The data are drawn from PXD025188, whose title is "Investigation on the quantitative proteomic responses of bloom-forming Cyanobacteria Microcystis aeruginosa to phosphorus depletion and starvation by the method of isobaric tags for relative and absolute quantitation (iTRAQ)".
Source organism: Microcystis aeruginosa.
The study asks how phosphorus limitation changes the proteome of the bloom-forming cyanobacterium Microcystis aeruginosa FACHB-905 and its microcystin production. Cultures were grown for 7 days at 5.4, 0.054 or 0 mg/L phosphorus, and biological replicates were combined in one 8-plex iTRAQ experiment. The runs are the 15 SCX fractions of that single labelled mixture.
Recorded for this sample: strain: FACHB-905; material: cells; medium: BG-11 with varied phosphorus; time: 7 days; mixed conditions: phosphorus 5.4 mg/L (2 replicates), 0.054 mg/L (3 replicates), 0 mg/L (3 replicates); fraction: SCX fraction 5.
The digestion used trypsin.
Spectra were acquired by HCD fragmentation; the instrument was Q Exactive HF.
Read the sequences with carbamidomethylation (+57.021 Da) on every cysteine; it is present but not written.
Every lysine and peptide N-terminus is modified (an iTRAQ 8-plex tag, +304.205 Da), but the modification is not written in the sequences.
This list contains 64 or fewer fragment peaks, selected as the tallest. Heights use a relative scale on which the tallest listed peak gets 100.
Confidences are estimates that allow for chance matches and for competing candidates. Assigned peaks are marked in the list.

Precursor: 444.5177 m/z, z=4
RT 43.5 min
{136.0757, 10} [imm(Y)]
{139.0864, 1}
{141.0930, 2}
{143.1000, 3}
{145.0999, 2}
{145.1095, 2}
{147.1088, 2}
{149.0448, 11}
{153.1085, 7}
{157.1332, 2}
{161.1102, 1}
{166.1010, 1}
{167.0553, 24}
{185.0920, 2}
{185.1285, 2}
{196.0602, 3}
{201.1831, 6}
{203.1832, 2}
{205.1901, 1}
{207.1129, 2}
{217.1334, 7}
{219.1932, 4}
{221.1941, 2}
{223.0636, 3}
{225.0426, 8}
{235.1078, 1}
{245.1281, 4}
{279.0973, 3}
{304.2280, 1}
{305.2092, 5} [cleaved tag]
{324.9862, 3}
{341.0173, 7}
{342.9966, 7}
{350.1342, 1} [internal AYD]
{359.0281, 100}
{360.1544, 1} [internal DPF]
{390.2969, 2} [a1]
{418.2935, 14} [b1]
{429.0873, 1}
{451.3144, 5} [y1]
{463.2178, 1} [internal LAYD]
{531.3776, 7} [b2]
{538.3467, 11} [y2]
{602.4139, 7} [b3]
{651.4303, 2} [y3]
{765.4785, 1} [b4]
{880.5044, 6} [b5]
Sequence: ILAYDPFISK
Posterior probability: 99%
Mods: only the fixed ones
Chemical formula: C71[13C]14H135N17[15N]2O21
Theoretical neutral mass: 1774.0490 Da
Explained intensity: 25%
Backbone bonds with an ion: 8 of 9
Source protein: D-3-phosphoglycerate dehydrogenase (serA, B0JX04)
Taxon: Microcystis aeruginosa
Precursor neutral mass: 1774.042 Da
Stretches of unproven order: P6-F7